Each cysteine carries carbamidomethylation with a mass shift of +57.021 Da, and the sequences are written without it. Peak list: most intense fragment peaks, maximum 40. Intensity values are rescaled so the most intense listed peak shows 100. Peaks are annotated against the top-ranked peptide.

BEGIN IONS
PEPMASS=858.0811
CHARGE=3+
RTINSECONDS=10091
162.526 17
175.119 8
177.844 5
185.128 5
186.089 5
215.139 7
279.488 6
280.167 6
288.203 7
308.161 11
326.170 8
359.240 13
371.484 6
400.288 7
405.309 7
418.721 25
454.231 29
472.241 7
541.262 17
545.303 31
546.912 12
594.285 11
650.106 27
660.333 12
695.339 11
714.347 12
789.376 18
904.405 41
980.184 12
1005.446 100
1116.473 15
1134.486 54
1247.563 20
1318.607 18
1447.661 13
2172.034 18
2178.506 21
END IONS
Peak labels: [(175.119, "y1+ +R"), (288.203, "y2+ +I"), (359.240, "y3+ +A"), (545.303, "y5+ +GE"), (660.333, "y6+ +D"), (789.376, "y7+ +E"), (904.405, "y8+ +D"), (1005.446, "y9+ +T"), (1134.486, "y10+ +E"), (1247.563, "y11+ +I"), (1318.607, "y12+ +A"), (1447.661, "y13+ +E"), (326.170, "b3+ +[-17.0265]-QTL"), (454.231, "b4+ +Q"), (541.262, "b5+ +S"), (1116.473, "y10-H2O+"), (308.161, "b3-H2O+"), (594.285, "b6-H2O+"), (695.339, "b7-H2O+"), (185.128, "internal AI"), (215.139, "internal TL")]
Peptide: [-17.0265]-QTLQSATVEAIEAIETDEDGEAIR - 99%
Molecular formula: C107H174N28O45; Backbone bonds with an ion: 15 of 23; From protein: Serine/threonine-protein phosphatase (LOC113038475, A0A6P6IVG8); Position in protein: 442-465; Measured neutral mass: 2571.221 Da

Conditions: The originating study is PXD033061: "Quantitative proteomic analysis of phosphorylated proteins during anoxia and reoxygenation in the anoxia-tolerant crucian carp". The sample originates from Carassius carassius. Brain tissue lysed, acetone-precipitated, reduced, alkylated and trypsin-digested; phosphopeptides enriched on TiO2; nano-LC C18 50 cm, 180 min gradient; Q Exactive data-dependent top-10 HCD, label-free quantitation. Sample conditions: material: brain; extract: phosphopeptides (TiO2 enrichment). Digestion: trypsin. Spectra were acquired on Q Exactive.